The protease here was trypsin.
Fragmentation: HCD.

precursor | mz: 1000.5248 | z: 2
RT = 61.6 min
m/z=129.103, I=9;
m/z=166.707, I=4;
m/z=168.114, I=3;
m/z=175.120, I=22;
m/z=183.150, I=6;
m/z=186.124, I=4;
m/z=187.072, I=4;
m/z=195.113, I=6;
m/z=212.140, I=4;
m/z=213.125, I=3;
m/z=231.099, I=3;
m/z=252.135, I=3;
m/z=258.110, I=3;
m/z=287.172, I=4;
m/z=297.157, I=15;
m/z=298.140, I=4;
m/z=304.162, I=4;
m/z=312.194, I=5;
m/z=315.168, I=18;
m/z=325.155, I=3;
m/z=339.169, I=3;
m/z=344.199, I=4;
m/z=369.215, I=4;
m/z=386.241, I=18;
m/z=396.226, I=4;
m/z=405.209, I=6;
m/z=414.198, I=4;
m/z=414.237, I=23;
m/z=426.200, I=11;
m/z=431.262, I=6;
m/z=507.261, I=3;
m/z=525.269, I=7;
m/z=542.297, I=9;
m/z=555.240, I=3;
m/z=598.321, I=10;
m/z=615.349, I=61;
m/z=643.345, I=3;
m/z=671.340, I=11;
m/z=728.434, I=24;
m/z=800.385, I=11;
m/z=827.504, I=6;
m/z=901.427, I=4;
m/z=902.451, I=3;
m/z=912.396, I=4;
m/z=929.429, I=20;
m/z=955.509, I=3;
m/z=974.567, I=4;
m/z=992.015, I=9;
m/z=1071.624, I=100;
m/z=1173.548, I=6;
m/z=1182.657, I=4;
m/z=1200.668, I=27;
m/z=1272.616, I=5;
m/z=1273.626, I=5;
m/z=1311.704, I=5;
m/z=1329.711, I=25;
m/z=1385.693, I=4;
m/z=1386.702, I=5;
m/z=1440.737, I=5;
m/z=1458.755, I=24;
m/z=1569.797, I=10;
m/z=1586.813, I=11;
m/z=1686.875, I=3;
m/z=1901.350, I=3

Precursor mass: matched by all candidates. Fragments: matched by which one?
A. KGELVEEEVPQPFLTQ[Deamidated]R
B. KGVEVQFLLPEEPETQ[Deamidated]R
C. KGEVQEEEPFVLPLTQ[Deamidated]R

C, that is, KGEVQEEEPFVLPLTQ[Deamidated]R. b and y ions with a match: 6 for A, 6 for B and 22 for C.

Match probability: 0.99
Assigned peaks: b2-H2O = 168.114, y1 = 175.120, b2 = 186.124, internal GE = 187.072, internal TQ[Deamidated] = 231.099, internal QE = 258.110, a3 = 287.172, b3-H2O = 297.157, b3-NH3 = 298.140, y2 = 304.162, internal PLT = 312.194, b3 = 315.168, internal PFV = 344.199, a4 = 386.241, b4-H2O = 396.226, y3 = 405.209, internal GEVQ = 414.198, b4 = 414.237, b5-NH3 = 525.269, b5 = 542.297, y5-NH3 = 598.321, y5 = 615.349, a6 = 643.345, b6 = 671.340, y6 = 728.434, b7 = 800.385, y7 = 827.504, a8 = 901.427, b8-NH3 = 912.396, b8 = 929.429, y8 = 974.567, precursor-NH3++ = 992.015, y9 = 1071.624, b10 = 1173.548, y10-H2O = 1182.657, y10 = 1200.668, b11 = 1272.616, b11 isotope = 1273.626, y11-H2O = 1311.704, y11 = 1329.711, b12 = 1385.693, b12 isotope = 1386.702, y12-H2O = 1440.737, y12 = 1458.755, y13-NH3 = 1569.797, y13 = 1586.813